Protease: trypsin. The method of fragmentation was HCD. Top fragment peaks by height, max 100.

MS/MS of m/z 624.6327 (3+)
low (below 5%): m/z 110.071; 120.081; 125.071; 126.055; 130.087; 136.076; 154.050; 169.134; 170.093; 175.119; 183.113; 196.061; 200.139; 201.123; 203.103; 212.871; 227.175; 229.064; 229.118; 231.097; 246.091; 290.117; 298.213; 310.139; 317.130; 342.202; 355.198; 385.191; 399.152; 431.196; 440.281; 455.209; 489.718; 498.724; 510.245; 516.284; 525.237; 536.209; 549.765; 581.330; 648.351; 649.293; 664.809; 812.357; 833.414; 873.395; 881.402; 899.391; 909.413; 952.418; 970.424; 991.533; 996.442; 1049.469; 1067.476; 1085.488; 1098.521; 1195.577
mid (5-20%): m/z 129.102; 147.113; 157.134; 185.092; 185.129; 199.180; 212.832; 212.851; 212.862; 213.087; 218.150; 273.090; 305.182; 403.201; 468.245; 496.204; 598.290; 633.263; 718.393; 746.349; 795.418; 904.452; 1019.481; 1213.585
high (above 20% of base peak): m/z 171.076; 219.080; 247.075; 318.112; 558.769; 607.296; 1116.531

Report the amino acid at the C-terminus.
Lysine, written K.

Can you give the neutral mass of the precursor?
The m/z less the proton mass (1.00728), all multiplied by 3, is 1870.876 Da.

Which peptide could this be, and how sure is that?
* N[+0.9840]MAILDPPDADHLYSAK: 98%

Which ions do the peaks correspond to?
{"147.113": "y1", "218.150": "y2", "305.182": "y3", "468.245": "y4", "581.330": "y5", "718.393": "y6", "833.414": "y7", "904.452": "y8", "1019.481": "y9", "510.245": "y9++", "1116.531": "y10", "558.769": "y10++", "1213.585": "y11", "607.296": "y11++", "664.809": "y12++", "247.075": "b2", "318.112": "b3", "431.196": "b4", "129.102": "y1-H2O", "130.087": "y1-NH3", "200.139": "y2-H2O", "201.123": "y2-NH3", "1098.521": "y10-H2O", "549.765": "y10-H2O++", "1195.577": "y11-H2O", "598.290": "y11-H2O++", "229.064": "b2-H2O", "219.080": "a2", "290.117": "a3", "403.201": "a4", "157.134": "internal AI-CO", "185.092": "internal DP-CO", "185.129": "internal AI", "199.180": "internal IL-CO", "213.087": "internal DP", "227.175": "internal IL", "229.118": "internal LD", "298.213": "internal AIL", "310.139": "internal DPP", "342.202": "internal ILD", "399.152": "internal PDAD", "496.204": "internal PPDAD", "536.209": "internal PDADH", "633.263": "internal PPDADH", "649.293": "internal PDADHL", "110.071": "imm H", "136.076": "imm Y"}

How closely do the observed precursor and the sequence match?
Referenced to the computed m/z of 624.6330, the error is -0.5 ppm.

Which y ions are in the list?
y1, y2, y3, y4, y5, y6, y7, y8, y9, y10, y11 and y12.

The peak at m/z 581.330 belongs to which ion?
The ion y5 accounts for m/z 581.330: the last 5 residues (LYSAK), charge 1+.

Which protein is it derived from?
Cell division cycle and apoptosis regulator protein 1 (CCAR1, Q8IX12, Homo sapiens), residues 432 to 448.